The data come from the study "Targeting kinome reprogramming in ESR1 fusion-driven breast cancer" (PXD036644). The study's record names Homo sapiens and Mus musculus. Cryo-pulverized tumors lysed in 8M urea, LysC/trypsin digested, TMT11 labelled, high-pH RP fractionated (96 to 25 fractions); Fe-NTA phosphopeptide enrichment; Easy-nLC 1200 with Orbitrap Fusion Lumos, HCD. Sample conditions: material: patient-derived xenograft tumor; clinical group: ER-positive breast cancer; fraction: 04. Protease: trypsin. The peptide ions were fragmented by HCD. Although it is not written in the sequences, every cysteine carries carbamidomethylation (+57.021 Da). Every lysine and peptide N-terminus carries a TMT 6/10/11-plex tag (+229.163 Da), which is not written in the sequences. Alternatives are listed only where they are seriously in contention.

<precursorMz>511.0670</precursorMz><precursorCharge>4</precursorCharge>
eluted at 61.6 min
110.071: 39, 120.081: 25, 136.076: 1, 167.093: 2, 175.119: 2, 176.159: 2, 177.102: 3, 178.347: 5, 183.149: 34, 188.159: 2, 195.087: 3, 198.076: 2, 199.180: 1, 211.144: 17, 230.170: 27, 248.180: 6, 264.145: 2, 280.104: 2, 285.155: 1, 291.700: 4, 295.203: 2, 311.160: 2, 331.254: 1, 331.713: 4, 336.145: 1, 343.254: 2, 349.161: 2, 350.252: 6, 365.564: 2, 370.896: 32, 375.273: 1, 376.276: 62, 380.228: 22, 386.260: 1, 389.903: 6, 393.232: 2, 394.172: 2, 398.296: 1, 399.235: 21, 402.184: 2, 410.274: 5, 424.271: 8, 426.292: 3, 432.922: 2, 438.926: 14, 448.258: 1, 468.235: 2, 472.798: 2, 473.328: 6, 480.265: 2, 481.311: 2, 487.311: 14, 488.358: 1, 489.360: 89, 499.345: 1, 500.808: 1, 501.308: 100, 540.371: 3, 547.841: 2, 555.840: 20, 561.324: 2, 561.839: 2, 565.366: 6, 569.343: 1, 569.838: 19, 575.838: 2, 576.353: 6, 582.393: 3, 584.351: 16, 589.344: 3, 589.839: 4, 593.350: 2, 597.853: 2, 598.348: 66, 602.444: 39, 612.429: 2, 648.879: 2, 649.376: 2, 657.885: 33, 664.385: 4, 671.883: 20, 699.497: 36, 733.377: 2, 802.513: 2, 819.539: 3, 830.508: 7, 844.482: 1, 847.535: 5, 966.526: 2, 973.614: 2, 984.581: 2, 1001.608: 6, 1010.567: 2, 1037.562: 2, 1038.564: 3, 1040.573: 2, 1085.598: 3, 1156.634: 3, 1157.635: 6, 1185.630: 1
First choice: PVRPPAPGHGFPLIK (0.99)
PTMs: only the fixed ones
Molecular formula: C92[13C]8H159N23[15N]2O20
Theoretical neutral mass: 2040.2402 Da
Bond coverage: 11 of 14
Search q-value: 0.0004
Measured neutral mass: 2040.239 Da
Order taken from the database: P1-V2, P4-A6
Peak identities: 110.07 is imm H, 120.08 is imm F, 167.09 is int GH-CO, 183.15 is int PL-CO, 195.09 is int GH, 211.14 is int PL, 230.17 is intact tag, 291.70 is b3²⁺, 331.71 is b4-NH3²⁺, 349.16 is int PGHG, 350.25 is y4²⁺, 376.28 is y1, 380.23 is b9³⁺, 398.30 is a2, 399.24 is b10³⁺, 424.27 is b6²⁺, 426.29 is b2, 448.26 is b11³⁺, 472.80 is b7²⁺, 489.36 is y2, 501.31 is b8²⁺, 561.32 is b9-NH3²⁺, 565.37 is b3-NH3, 569.84 is b9²⁺, 582.39 is b3, 589.34 is b10-H2O²⁺, 589.84 is b10-NH3²⁺, 598.35 is b10²⁺, 602.44 is y3, 671.88 is b11²⁺, 699.50 is y4, 819.54 is a6, 830.51 is b6-NH3, 847.54 is b6, 973.61 is a8, 984.58 is b8-NH3, 1001.61 is b8